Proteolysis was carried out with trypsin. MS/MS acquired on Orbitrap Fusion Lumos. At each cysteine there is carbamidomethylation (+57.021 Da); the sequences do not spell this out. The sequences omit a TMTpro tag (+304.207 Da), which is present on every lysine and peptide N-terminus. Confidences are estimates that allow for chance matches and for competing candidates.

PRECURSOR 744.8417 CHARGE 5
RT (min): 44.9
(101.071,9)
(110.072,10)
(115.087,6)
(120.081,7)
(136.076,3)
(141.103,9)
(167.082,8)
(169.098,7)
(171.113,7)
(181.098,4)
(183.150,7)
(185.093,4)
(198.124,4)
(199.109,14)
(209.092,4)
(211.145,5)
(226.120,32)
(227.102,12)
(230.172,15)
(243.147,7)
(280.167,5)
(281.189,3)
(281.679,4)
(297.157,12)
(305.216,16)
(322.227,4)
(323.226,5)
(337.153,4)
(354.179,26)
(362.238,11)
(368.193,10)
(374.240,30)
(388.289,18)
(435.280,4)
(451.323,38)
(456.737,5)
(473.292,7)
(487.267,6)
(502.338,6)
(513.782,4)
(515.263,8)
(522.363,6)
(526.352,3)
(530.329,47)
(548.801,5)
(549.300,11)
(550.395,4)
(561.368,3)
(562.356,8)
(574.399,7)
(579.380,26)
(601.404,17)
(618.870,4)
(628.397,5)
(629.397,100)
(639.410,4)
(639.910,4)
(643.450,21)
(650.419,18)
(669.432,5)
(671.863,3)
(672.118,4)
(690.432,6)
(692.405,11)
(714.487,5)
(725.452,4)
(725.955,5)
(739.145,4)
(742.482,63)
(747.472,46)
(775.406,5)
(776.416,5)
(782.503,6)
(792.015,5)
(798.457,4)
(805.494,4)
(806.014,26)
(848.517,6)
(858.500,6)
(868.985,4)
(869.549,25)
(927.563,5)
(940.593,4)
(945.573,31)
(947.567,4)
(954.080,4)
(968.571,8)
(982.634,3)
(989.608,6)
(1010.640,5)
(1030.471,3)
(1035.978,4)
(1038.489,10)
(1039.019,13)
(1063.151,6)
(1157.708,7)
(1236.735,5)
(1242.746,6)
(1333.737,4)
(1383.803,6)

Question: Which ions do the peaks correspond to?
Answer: 451.323 is y1 | 579.380 is y2 | 650.419 is y3 | 747.472 is y4 | 374.240 is y4(2+) | 848.517 is y5 | 945.573 is y6 | 473.292 is y6(2+) | 1242.746 is y9 | 798.457 is y12(2+) | 362.238 is b1 | 530.329 is b3 | 629.397 is b4 | 742.482 is b5 | 968.571 is b7 | 806.014 is b10(2+) | 954.080 is b13(2+) | 989.608 is b14(2+) | 1063.151 is b15(2+) | 561.368 is y2-H2O | 562.356 is y2-NH3 | 281.679 is y2-NH3(2+) | 927.563 is y6-H2O | 502.338 is a3 | 601.404 is a4 | 714.487 is a5 | 141.103 is int(PA-CO) | 167.082 is int(PS-H2O) | 169.098 is int(PA) | 171.113 is int(AV) | 181.098 is int(PT-H2O) | 183.150 is int(LP-CO) | 185.093 is int(PS) | 198.124 is int(PQ-CO) | 199.109 is int(PT) | 209.092 is int(PE-H2O) | 211.145 is int(LP) | 226.120 is int(PQ) | 227.102 is int(PE) | 297.157 is int(PQA) | 354.179 is int(PQQ) | 368.193 is int(PQAA) | 515.263 is int(PQAAF) | 643.450 is int(PLK) | 869.549 is int(PEPLK) | 101.071 is immonium Q | 120.081 is immonium F | 305.216 is whole tag

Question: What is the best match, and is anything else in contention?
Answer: GPAVLPEPLKPQAAFPQQPSLPTPAQK (confidence 99%)

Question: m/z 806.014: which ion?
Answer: At m/z 806.014 the ion is b10(2+), which denotes the first 10 residues (GPAVLPEPLK), charge 2+.

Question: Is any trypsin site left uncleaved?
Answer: No.

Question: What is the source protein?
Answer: Synaptojanin-1 (Synj1, Q8CHC4), residues 1230 to 1256.